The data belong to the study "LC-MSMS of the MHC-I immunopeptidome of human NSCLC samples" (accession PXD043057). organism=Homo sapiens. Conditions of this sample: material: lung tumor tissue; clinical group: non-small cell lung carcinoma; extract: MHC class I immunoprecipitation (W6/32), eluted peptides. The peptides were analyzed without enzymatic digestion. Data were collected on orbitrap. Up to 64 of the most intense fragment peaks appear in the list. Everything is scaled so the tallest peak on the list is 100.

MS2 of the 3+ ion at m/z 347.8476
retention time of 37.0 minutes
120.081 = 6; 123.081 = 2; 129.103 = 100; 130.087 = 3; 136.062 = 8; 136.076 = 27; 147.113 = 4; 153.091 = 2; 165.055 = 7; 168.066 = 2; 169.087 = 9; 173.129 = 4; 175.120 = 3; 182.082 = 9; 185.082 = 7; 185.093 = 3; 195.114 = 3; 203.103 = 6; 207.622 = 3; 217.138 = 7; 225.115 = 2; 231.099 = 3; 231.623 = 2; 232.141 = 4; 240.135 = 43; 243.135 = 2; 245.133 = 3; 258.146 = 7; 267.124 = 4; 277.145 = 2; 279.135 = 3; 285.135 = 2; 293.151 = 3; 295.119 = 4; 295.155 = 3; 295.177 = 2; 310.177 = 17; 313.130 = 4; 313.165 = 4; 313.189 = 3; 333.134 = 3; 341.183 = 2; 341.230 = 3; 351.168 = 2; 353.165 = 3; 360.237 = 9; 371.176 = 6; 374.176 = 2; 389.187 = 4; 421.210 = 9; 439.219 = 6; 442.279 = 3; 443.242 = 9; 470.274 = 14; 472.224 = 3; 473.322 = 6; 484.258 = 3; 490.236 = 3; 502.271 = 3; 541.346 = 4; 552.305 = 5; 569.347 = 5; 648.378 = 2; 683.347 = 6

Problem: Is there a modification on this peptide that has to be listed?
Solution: No modification to report.

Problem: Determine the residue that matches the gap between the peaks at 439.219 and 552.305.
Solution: The spacing comes out at 113.086. That corresponds to leucine or isoleucine (L/I), residue mass 113.084.

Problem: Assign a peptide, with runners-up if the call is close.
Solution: TEKMIEKY
Match confidence: almost certain

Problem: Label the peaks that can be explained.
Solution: Imm-Y at 136.076, y1 at 182.082, a2 at 203.103, b2 at 231.099, y2-NH3 at 293.151, y2 at 310.177, b3-H2O at 341.183, internal-EKM-H2O at 371.176, internal-MIE at 374.176, internal-EKM at 389.187, y3-H2O at 421.210, y3 at 439.219, b4-H2O at 472.224, b4 at 490.236, internal-EKMI at 502.271, y4 at 552.305, y5 at 683.347

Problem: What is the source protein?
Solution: Spectrin beta chain, erythrocytic (SPTB, P11277), residues 300 to 307; it is shared, with other genes numbering 1.

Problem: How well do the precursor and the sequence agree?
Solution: The theoretical value, m/z 347.8477, yields a relative error of -0.3 ppm.